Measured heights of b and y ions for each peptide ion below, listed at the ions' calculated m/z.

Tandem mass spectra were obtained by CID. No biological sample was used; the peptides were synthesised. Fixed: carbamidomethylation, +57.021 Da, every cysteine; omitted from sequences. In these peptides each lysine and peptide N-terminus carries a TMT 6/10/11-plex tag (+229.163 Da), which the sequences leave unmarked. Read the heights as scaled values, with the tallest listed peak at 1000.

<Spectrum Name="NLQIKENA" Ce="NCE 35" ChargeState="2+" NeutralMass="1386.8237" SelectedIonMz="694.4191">
<x>344.213 457.297 522.816 528.352 585.356 592.874 649.895 690.398 698.440 803.482 931.541 1044.625 1055.698</x>
<RelativeIntensity>250 200 20 420 570 900 1000 60 50 250 230 210 20</RelativeIntensity>
<ann>"b1+" "b2+" "y7++" "b5++" "b3+" "b6++" "b7++" "y4+" "b4+" "y5+" "y6+" "y7+" "b5+"</ann>
</Spectrum>

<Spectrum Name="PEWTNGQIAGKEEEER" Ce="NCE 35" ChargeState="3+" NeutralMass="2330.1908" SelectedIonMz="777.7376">
<x>304.162 433.204 456.266 553.288 562.247 588.807 642.345 645.349 691.289 709.378 737.889 743.393 794.910 820.962 845.434 857.435 885.483 914.457 938.474 950.004 1002.995 1014.526 1042.516 1048.547 1079.047 1105.569 1155.600 1176.606 1289.690</x>
<RelativeIntensity>139 83 139 28 83 83 83 83 56 56 111 1000 56 56 83 56 194 28 361 139 56 667 167 28 306 56 56 56 28</RelativeIntensity>
<ann>"y2+" "y3+" "b2+" "y7++" "y4+" "y8++" "b3+" "y9++" "y5+" "y10++" "y11++" "b4+" "y12++" "b11++" "y13++" "b5+" "b12++" "b6+" "y14++" "b13++" "y15++" "b14++" "b7+" "y6+" "b15++" "y7+" "b8+" "y8+" "y9+"</ann>
</Spectrum>

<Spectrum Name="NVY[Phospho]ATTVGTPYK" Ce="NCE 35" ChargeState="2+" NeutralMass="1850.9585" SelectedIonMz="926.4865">
<x>344.213 376.276 443.282 539.339 636.392 686.311 737.440 757.348 794.461 858.396 893.529 959.444 994.577 1058.512 1095.625 1115.534 1166.662 1216.581 1409.692 1476.697 1508.760</x>
<RelativeIntensity>130 270 140 70 1000 140 170 140 860 90 230 40 180 200 140 120 110 60 80 110 70</RelativeIntensity>
<ann>"b1+" "y1+" "b2+" "y2+" "y3+" "b3+" "y4+" "b4+" "y5+" "b5+" "y6+" "b6+" "y7+" "b7+" "y8+" "b8+" "y9+" "b9+" "y10+" "b11+" "y11+"</ann>
</Spectrum>

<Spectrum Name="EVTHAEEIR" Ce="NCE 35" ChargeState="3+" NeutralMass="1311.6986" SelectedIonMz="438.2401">
<x>175.119 209.126 288.203 309.166 348.698 359.213 377.696 384.216 417.246 428.220 448.737 458.281 477.754 513.259 546.288 559.329 569.801 617.325 696.388 754.384 767.425</x>
<RelativeIntensity>100 30 820 10 960 90 260 240 250 50 200 150 60 730 530 680 70 1000 70 40 10</RelativeIntensity>
<ann>"y1+" "y3++" "y2+" "y5++" "b4++" "b1+" "y6++" "b5++" "y3+" "y7++" "b6++" "b2+" "y8++" "b7++" "y4+" "b3+" "b8++" "y5+" "b4+" "y6+" "b5+"</ann>
</Spectrum>

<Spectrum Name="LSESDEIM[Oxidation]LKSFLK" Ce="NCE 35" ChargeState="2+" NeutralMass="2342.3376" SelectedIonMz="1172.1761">
<x>376.276 489.360 559.329 646.361 723.460 761.388 791.986 810.950 890.430 893.015 928.000 957.537 984.542 1001.053 1003.515 1080.718 1150.550 1193.802 1263.634 1340.838 1453.922 1582.964 1620.892 1707.924 1785.023 1854.992 1968.076</x>
<RelativeIntensity>250 208 83 42 375 1000 333 42 250 83 292 42 292 333 375 292 667 250 83 83 83 333 250 83 167 208 167</RelativeIntensity>
<ann>"y1+" "y2+" "b3+" "b4+" "y4+" "b5+" "y9++" "b10++" "b6+" "y11++" "b12++" "y12++" "b13++" "y13++" "b7+" "y5+" "b8+" "y6+" "b9+" "y7+" "y8+" "y9+" "b10+" "b11+" "y11+" "b12+" "b13+"</ann>
</Spectrum>

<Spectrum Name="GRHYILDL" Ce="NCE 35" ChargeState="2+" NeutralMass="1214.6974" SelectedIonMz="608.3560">
<x>372.211 428.753 443.293 485.295 542.809 580.352 773.419 856.499</x>
<RelativeIntensity>30 60 20 140 1000 30 10 10</RelativeIntensity>
<ann>"b4++" "b5++" "b2+" "b6++" "b7++" "b3+" "y6+" "b5+"</ann>
</Spectrum>

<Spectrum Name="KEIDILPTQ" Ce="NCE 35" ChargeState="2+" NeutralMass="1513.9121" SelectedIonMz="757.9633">
<x>248.124 345.177 458.261 472.794 529.337 571.345 585.879 587.428 634.405 684.929 686.372 716.471 829.555 944.582 1057.666 1170.750 1267.803 1368.850</x>
<RelativeIntensity>70 270 80 310 330 100 1000 80 140 260 30 30 40 120 150 830 40 10</RelativeIntensity>
<ann>"y2+" "y3+" "y4+" "b4++" "b5++" "y5+" "b6++" "b1+" "b7++" "b8++" "y6+" "b2+" "b3+" "b4+" "b5+" "b6+" "b7+" "b8+"</ann>
</Spectrum>

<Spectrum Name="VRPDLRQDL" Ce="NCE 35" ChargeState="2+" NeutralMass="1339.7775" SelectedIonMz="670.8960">
<x>329.239 349.213 483.806 485.340 531.289 547.835 582.393 605.349 644.373 697.419 810.503 856.452</x>
<RelativeIntensity>10 30 90 50 90 40 10 590 860 1000 10 40</RelativeIntensity>
<ann>"b1+" "b4++" "b6++" "b2+" "y4+" "b7++" "b3+" "b8++" "y5+" "b4+" "b5+" "y7+"</ann>
</Spectrum>

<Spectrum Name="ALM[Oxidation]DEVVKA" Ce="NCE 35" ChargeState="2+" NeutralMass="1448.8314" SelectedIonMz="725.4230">
<x>301.207 387.750 414.291 447.313 546.381 561.327 645.450 676.354 680.899 774.492 805.396 889.519 904.465 1003.533 1036.555 1149.639</x>
<RelativeIntensity>250 20 280 360 280 80 270 620 600 1000 150 250 150 210 120 130</RelativeIntensity>
<ann>"b1+" "y5++" "b2+" "y2+" "y3+" "b3+" "y4+" "b4+" "b8++" "y5+" "b5+" "y6+" "b6+" "b7+" "y7+" "y8+"</ann>
</Spectrum>

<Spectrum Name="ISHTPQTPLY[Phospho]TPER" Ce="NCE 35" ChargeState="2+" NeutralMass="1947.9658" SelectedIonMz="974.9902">
<x>304.162 343.254 401.214 430.286 497.780 502.262 528.742 546.306 567.345 592.771 602.848 641.297 668.393 691.821 724.363 745.292 760.351 765.446 774.887 803.867 823.413 858.376 887.934 893.504 955.428 994.552 1056.476 1091.605 1184.535 1204.689 1281.588 1382.635 1447.718 1519.694 1548.766 1606.726 1645.819 1774.861</x>
<RelativeIntensity>10 210 160 190 30 130 30 40 200 60 30 80 540 50 50 140 80 80 90 150 70 100 290 390 390 120 270 20 120 80 1000 150 110 80 70 160 20 180</RelativeIntensity>
<ann>"y2+" "b1+" "y3+" "b2+" "b7++" "y4+" "y8++" "b8++" "b3+" "y9++" "b9++" "y10++" "b4+" "y11++" "b10++" "y5+" "y12++" "b5+" "b11++" "y13++" "b12++" "y6+" "b13++" "b6+" "y7+" "b7+" "y8+" "b8+" "y9+" "b9+" "y10+" "y11+" "b10+" "y12+" "b11+" "y13+" "b12+" "b13+"</ann>
</Spectrum>